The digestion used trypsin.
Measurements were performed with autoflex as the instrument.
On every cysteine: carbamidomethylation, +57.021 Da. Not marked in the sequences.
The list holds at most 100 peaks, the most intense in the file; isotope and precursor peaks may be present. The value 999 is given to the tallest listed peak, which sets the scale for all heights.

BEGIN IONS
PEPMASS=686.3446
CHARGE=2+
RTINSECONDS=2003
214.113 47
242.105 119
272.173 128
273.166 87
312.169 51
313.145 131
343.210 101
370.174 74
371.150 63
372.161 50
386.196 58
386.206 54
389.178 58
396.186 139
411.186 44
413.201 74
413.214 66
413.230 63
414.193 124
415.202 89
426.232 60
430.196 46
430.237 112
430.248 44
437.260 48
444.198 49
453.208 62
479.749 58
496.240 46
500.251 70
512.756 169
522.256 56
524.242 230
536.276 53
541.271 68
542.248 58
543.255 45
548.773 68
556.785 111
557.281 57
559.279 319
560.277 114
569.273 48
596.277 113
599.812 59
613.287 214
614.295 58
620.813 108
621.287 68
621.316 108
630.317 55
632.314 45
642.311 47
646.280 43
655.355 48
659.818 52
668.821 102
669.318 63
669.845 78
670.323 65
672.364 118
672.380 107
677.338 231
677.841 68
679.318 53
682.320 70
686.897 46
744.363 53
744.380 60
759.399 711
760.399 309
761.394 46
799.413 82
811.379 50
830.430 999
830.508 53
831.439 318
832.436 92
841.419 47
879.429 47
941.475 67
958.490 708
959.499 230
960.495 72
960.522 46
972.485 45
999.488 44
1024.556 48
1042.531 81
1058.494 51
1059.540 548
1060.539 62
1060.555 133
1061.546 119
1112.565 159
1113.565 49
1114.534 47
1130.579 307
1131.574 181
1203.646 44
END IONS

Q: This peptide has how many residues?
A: It has 14 residues.

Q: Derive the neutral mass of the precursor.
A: Multiplying (m/z − 1.00728) by 2 gives a neutral mass of 1370.675 Da.

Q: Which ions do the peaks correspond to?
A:
y(2) +PR	272.173
y(3) +A	343.210
y(4) +S	430.237
y(5) +E	559.279
y(6) +L	672.364
y(7) +S	759.399
y(8) +A	830.430
y(9) +Q	958.490
y(9)²⁺	479.749
y(10) +T	1059.540
y(11) +A	1130.579
b(4)	313.145
b(5) +T	414.193
b(6) +Q	542.248
b(7) +A	613.287
y(4)-NH3	413.214
y(5)-H2O	541.271
y(9)-NH3	941.475
y(10)-NH3	1042.531
y(11)-H2O	1112.565
y(11)-H2O²⁺	556.785
y(13)-H2O²⁺	620.813
y(13)-NH3²⁺	621.316
b(5)-H2O	396.186
b(6)-H2O	524.242
b(7)-NH3	596.277
b(8)-H2O	682.320
precursor-H2O²⁺	677.338
b(7) isotope	614.295
precursor-H2O²⁺ isotope	677.841
y(7) isotope	760.399
y(8) isotope	831.439
y(8) 2nd isotope	832.436
y(9) isotope	959.499
y(9) 2nd isotope	960.495
y(10) isotope	1060.539
y(11)-H2O isotope	1113.565
y(11) isotope	1131.574

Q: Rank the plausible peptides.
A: [Acetyl]-AGAATQASLESAPR
Reliability: secure